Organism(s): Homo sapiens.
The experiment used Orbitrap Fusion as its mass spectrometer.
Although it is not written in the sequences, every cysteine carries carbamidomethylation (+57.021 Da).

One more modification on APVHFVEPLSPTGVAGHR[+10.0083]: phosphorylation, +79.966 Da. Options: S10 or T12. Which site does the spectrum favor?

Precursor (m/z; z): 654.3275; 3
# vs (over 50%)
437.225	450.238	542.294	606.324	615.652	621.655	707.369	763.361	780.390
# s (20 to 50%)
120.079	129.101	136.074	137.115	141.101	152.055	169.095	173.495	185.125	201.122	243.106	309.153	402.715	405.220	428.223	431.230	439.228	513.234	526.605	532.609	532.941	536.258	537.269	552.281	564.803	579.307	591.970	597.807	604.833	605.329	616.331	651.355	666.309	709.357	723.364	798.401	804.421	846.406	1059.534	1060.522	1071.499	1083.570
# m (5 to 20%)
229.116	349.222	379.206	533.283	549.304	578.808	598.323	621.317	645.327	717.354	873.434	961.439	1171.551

The modification is on S10: APVHFVEPLS[+79.9663]PTGVAGHR[+10.0083]. The evidence from y8²⁺ at 402.715 and y8 at 804.421 fits S10 and not T12.

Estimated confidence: firm, 99%
Labelled peaks: 120.079 -> imm(F) | 141.101 -> a2 | 169.095 -> b2 | 185.125 -> y1 | 201.122 -> internal VE-CO | 229.116 -> internal VE | 379.206 -> y3 | 402.715 -> y8²⁺ | 405.220 -> b4 | 437.225 -> y9-H3PO4²⁺ | 439.228 -> b8²⁺ | 450.238 -> y4 | 513.234 -> internal HFVE | 542.294 -> y11-H3PO4²⁺ | 549.304 -> y5 | 552.281 -> b5 | 578.808 -> b11-H3PO4²⁺ | 579.307 -> b11-H3PO4²⁺ iso1 | 606.324 -> y6 | 621.655 -> parent-H3PO4³⁺ | 651.355 -> b6 | 707.369 -> y7 | 709.357 -> internal PVHFVE | 780.390 -> b7 | 798.401 -> y15-H3PO4²⁺ | 804.421 -> y8 | 873.434 -> y9-H3PO4 | 1059.534 -> b10-H3PO4 | 1060.522 -> b10-H3PO4 iso1 | 1083.570 -> y11-H3PO4